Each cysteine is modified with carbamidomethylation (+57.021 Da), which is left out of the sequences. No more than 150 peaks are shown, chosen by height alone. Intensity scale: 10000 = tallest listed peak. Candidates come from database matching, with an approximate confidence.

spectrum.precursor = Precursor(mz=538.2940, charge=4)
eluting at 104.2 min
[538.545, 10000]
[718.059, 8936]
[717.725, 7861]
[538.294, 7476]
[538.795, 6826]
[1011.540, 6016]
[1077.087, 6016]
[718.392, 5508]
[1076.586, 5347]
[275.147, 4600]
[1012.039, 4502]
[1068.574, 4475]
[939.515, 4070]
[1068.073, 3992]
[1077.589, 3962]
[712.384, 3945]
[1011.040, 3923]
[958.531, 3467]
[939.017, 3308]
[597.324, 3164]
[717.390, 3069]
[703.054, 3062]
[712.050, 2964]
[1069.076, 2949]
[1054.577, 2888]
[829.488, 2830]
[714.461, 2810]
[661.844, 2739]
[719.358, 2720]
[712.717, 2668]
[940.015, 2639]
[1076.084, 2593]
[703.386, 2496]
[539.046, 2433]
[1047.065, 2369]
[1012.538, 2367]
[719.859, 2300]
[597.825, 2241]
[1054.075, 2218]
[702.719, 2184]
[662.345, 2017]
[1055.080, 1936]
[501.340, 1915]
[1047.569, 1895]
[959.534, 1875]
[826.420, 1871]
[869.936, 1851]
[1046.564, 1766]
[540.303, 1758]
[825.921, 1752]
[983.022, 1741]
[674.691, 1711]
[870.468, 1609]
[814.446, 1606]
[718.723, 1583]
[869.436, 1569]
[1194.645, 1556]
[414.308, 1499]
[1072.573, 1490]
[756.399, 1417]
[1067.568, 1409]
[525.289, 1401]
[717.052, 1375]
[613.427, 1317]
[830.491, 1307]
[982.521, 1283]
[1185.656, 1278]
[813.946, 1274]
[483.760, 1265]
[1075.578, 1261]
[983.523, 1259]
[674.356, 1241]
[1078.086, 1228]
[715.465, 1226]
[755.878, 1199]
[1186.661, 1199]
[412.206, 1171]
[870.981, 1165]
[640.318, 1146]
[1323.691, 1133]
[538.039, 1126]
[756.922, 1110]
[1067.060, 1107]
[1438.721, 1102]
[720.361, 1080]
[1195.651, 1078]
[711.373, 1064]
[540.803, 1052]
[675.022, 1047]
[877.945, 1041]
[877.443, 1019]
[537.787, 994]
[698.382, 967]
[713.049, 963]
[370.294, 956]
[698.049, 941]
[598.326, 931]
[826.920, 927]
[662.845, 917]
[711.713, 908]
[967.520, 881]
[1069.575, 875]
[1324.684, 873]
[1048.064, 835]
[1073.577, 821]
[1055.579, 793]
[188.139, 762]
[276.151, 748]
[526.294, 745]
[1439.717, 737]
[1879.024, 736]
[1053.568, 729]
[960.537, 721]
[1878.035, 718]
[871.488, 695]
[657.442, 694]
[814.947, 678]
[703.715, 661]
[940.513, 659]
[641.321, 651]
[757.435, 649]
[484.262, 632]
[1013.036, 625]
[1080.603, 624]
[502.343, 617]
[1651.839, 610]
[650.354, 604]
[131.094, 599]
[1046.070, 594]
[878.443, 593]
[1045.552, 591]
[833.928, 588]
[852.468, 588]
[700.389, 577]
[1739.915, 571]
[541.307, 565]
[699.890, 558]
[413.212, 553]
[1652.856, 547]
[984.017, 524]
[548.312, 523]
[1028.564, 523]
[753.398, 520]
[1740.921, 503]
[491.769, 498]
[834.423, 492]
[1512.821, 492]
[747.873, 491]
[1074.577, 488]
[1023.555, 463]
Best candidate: LGIISRGDENINVLDLHSGK (confidence 99%)
Monoisotopic mass: 2149.1491 Da; Bonds covered: 16 of 19; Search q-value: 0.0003; From protein: NACHT and WD repeat domain-containing protein 2 (Nwd2, Q6P5U7); Position in protein: 1538-1557; Order not shown by the fragments: L1-G2, S18-G19
Ions assigned:
* 131.094 = z1
* 188.139 = c2
* 275.147 = z3
* 276.151 = z3 isotope
* 412.206 = z4
* 413.212 = z4+H
* 414.308 = c4
* 483.760 = z9++
* 484.262 = z9++ isotope
* 501.340 = c5
* 502.343 = c5 isotope
* 525.289 = z5
* 526.294 = z5 isotope
* 538.294 = prec++++
* 538.545 = prec++++ isotope
* 538.795 = prec++++ 2nd isotope
* 539.046 = prec++++ 3rd isotope
* 540.303 = z10++
* 540.803 = z10++ isotope
* 541.307 = y5
* 597.324 = z11++
* 597.825 = z11++ isotope
* 598.326 = z11++ 2nd isotope
* 640.318 = z6
* 641.321 = z6+H
* 650.354 = c12++
* 657.442 = c6
* 661.844 = z12++
* 662.345 = z12++ isotope
* 662.845 = z12++ 2nd isotope
* 717.390 = prec+++
* 719.358 = z13++
* 719.859 = z13++ isotope
* 720.361 = z13++ 2nd isotope
* 747.873 = z14++
* 753.398 = z7
* 813.946 = c15++
* 814.446 = c15++ isotope
* 814.947 = c15++ 2nd isotope
* 825.921 = z15++
* 826.420 = z15++ isotope
* 826.920 = z15++ 2nd isotope
* 829.488 = c8
* 830.491 = c8 isotope
* 852.468 = z8
* 869.436 = z16++
* 869.936 = z16++ isotope
* 939.017 = c17++
* 939.515 = c17++ isotope
* 940.015 = c17++ 2nd isotope
* 940.513 = c17++ 3rd isotope
* 958.531 = c9
* 959.534 = c9 isotope
* 960.537 = c9 2nd isotope
* 967.520 = z9+H
* 1011.040 = c19++
* 1011.540 = c19++ isotope
* 1012.039 = c19++ 2nd isotope
* 1012.538 = c19++ 3rd isotope
* 1075.578 = prec++
* 1076.084 = prec++ isotope
* 1076.586 = prec++ 2nd isotope
* 1077.087 = prec++ 3rd isotope
* 1080.603 = z10+H
* 1185.656 = c11
* 1186.661 = c11 isotope
* 1194.645 = z11+H
* 1195.651 = z11+H isotope
* 1323.691 = z12+H
* 1324.684 = z12+H isotope
* 1438.721 = z13+H
* 1439.717 = z13+H isotope
* 1651.839 = z15+H
* 1652.856 = z15+H isotope

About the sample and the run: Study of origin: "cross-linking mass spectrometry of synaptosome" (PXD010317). The origin of the sample is Mus musculus. Sample details: run type: fraction series; strain: C57BL/6; material: hippocampus; extract: synaptosome fraction; treatment: DSSO cross-linking; fraction: SCX fraction 17. Digest: trypsin. MS2 spectra: ETD, acquired on LTQ Orbitrap Elite.